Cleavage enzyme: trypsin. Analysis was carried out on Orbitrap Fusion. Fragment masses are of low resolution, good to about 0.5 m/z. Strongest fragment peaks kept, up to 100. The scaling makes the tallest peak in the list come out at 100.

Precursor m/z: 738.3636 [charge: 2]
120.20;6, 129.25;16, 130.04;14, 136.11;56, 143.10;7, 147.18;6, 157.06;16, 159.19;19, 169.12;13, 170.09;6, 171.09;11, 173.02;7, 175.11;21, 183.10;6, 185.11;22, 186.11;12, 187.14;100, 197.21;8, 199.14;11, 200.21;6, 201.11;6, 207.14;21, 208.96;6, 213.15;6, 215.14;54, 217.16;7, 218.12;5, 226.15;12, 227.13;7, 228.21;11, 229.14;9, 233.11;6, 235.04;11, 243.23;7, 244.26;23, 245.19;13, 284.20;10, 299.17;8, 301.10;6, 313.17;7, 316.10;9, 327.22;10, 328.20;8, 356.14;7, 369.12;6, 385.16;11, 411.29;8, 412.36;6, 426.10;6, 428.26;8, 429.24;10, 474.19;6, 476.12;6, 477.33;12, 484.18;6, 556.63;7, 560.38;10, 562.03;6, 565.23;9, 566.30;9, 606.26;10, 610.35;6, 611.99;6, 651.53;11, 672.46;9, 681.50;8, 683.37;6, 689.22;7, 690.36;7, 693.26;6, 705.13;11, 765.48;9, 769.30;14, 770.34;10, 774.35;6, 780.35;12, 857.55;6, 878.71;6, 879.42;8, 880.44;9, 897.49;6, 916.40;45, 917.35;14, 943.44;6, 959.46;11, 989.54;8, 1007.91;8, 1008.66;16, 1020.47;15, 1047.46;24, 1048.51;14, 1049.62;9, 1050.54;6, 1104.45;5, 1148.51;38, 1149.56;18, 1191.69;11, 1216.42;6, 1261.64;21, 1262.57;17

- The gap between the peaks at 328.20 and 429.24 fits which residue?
  A gap of 101.04 fits threonine (T), residue mass 101.05.

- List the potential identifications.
  TIITMFYENSTR
Confidence in the match: firm

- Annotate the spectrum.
  187.14 a2 | 136.11 imm Y | 215.14 b2 | 916.40 y7 | 1148.51 y9 | 1047.46 y8 | 175.11 y1 | 1261.64 y10 | 1149.56 y9 isotope | 1262.57 y10 isotope | 157.06 y1-H2O | 769.30 y6 | 1048.51 y8 isotope | 917.35 y7 isotope | 477.33 y4 | 385.16 y6^2 | 606.26 y5 | 429.24 b4 | 560.38 b5 | 328.20 b3 | 197.21 b2-H2O | 411.29 b4-H2O | 120.20 imm F